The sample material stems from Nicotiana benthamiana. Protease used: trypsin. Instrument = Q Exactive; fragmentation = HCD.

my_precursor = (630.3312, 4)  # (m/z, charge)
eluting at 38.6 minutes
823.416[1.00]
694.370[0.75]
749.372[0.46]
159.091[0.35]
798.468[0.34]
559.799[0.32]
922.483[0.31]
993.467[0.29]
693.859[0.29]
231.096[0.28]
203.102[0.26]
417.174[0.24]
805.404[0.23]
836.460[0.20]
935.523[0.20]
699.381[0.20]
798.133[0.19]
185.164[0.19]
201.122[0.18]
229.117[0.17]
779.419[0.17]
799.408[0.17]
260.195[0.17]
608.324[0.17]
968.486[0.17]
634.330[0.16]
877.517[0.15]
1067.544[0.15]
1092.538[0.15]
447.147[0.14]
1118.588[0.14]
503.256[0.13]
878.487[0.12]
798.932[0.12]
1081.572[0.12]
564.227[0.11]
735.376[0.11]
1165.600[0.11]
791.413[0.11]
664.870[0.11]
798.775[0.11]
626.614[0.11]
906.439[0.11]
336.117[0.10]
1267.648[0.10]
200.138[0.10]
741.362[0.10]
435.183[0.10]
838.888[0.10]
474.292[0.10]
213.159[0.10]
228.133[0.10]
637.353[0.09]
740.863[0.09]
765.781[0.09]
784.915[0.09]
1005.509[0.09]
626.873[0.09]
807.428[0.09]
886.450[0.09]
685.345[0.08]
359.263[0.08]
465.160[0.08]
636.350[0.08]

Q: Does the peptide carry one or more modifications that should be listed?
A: None.

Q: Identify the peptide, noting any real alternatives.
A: TEWLDGKHVVFGQVVEGYDVIK
ID confidence: high
Other contenders: none

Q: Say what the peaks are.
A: 260.195 -> y2, 359.263 -> y3, 474.292 -> y4, 637.353 -> y5, 694.370 -> y6, 823.416 -> y7, 922.483 -> y8, 231.096 -> b2, 417.174 -> b3, 1165.600 -> b10, 685.345 -> b12++, 749.372 -> b13++, 805.404 -> y7-H2O, 740.863 -> b13-NH3++, 203.102 -> a2, 185.164 -> int VI-CO, 200.138 -> int QV-CO, 201.122 -> int LD-CO, 213.159 -> int VI, 228.133 -> int QV, 229.117 -> int LD, 336.117 -> int GYD, 435.183 -> int GYDV, 465.160 -> int EGYD, 159.091 -> imm(W), 741.362 -> b13-NH3++ isotope

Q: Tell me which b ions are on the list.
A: b2, b3, b10, b12 and b13.

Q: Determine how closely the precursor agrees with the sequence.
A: The m/z should be 630.3299 in theory, so the error is +2.1 ppm.

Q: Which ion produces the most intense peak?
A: The signal at m/z 823.416 corresponds to y7, namely the last 7 residues (EGYDVIK), charge 1+.

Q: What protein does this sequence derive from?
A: Peptidyl-prolyl cis-trans isomerase (LOC104236415, A0A1U7XG51, Nicotiana sylvestris), residues 126 to 147; number of other genes with the same peptide: 2.